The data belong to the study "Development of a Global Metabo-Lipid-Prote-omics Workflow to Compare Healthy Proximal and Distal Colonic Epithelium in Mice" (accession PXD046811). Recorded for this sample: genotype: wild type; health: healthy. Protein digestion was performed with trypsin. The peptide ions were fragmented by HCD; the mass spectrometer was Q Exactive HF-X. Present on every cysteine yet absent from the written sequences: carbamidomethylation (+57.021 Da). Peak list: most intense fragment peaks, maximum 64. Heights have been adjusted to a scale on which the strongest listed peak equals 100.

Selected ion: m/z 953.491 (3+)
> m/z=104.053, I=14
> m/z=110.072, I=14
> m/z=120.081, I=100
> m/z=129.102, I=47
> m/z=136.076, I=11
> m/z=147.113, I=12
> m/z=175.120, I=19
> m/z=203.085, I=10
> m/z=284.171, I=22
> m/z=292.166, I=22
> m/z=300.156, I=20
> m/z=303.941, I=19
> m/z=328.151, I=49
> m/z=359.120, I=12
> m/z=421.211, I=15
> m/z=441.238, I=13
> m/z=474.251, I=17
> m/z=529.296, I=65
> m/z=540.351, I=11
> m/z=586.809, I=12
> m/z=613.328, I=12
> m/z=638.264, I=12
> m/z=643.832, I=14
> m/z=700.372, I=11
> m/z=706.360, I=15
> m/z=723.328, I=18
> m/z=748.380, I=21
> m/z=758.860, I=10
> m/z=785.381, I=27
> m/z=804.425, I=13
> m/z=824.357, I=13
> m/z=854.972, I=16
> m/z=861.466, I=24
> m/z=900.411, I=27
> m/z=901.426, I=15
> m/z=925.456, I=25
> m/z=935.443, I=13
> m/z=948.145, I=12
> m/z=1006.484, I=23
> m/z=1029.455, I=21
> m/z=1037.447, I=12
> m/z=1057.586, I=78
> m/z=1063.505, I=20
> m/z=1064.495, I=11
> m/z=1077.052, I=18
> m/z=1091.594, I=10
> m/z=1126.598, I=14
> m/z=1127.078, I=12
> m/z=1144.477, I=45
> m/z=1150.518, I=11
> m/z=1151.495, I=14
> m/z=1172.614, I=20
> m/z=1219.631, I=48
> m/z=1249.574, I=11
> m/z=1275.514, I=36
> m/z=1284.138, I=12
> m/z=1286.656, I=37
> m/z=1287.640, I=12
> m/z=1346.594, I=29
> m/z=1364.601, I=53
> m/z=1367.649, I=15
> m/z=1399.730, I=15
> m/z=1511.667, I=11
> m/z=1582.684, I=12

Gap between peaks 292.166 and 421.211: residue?
Delta = 129.045; match: glutamate (E) (residue mass 129.043).

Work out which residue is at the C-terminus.
Arginine [R].

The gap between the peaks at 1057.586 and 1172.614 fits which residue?
Gap of 115.028 observed, consistent with residue mass 115.027 for aspartate (D).

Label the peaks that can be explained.
* 1057.586 = y9
* 529.296 = y9++
* 1219.631 = y21++
* 1286.656 = y11
* 861.466 = y7
* 292.166 = b2
* 748.380 = y6
* 1172.614 = y10
* 175.120 = y1
* 1077.052 = y19++
* 854.972 = y15++
* 706.360 = b5
* 421.211 = b3
* 1399.730 = y12
* 1126.598 = y20++
* 643.832 = y11++
* 586.809 = y10++
* 1284.138 = y22++
* 700.372 = y12++
* 136.076 = imm Y
* 1150.518 = b9

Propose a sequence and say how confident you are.
* YKEWVDQNSPVLLNDPVLCDVAKR - 99%